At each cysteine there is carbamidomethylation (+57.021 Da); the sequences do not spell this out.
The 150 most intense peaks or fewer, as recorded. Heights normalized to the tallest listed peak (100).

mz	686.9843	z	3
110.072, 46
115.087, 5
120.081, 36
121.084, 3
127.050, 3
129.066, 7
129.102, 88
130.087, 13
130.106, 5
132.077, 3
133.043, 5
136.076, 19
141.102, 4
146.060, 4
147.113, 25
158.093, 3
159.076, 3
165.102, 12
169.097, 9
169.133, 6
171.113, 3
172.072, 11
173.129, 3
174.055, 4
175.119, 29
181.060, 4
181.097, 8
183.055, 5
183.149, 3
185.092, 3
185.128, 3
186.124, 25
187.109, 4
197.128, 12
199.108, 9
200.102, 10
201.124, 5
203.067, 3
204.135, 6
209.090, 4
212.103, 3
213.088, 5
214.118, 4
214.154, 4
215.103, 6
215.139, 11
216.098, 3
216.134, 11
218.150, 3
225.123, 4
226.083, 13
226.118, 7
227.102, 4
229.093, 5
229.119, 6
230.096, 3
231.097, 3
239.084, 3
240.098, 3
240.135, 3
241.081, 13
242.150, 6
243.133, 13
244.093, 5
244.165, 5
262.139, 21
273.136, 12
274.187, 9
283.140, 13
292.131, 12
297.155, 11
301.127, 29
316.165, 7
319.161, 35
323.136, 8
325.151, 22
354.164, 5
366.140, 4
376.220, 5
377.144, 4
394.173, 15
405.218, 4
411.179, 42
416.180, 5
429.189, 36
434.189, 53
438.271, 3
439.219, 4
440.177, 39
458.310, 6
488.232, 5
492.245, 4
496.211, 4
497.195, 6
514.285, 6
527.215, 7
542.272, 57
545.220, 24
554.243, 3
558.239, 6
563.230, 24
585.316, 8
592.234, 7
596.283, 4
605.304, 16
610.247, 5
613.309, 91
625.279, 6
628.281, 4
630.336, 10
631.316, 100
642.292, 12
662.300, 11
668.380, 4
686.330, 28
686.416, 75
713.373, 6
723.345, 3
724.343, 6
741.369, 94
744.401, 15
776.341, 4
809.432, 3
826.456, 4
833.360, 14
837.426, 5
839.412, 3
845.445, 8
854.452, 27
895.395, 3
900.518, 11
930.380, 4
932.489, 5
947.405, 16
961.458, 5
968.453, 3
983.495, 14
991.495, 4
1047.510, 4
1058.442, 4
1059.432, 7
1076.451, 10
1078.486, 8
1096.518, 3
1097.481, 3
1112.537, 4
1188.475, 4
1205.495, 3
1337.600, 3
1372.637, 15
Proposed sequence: HYQLAQLEENGNVEN(+0.98)GKD (99%)
Elemental formula: C86H131N25O34 | Explained intensity: 48% | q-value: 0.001 | Precursor neutral mass: 2057.931 Da | Residues whose order the peaks leave open: H1-Y2, K17-D18
Annotation:
mz,ion
110.072,immonium H
136.076,immonium Y
172.072,int. NG
185.128,int. LA
186.124,int. GK
200.102,int. AQ
201.124,int. VE-CO
214.118,int. NV
214.154,int. QL-CO
215.139,int. LE-CO
216.098,int. EN-CO
225.123,int. LE-H2O
226.083,int. EN-H2O
229.119,int. VE
242.150,int. QL
243.133,int. LE
244.093,int. EN
262.139,y2
273.136,a2
292.131,int. YQ
301.127,b2
319.161,y3
323.136,y6-NH3++
411.179,b3-H2O
416.180,y4-H2O
429.189,b3
434.189,y4
542.272,b4
545.220,y5-H2O
563.230,y5
585.316,a5
596.283,b5-NH3
613.309,b5
662.300,y6
713.373,a6
724.343,b6-NH3
741.369,b6
776.341,y7
826.456,a7
833.360,y8
837.426,b7-NH3
854.452,b7
930.380,y9-NH3
947.405,y9
983.495,b8
1058.442,y10-H2O
1059.432,y10-NH3
1076.451,y10
1112.537,b9
1188.475,y11-NH3
1205.495,y11

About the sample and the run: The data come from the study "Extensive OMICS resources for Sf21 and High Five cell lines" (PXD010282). The study's record names Spodoptera frugiperda and Trichoplusia ni. Conditions of this sample: strain: Sf21; material: cells; extract: tryptic peptides, high pH reversed-phase prefractionated; method: MaxQuant Andromeda peak list, HCD FTMS. Digestion was done with trypsin. Peaks come from MaxQuant's processed lists, in which most multiply charged fragments are given as 1+.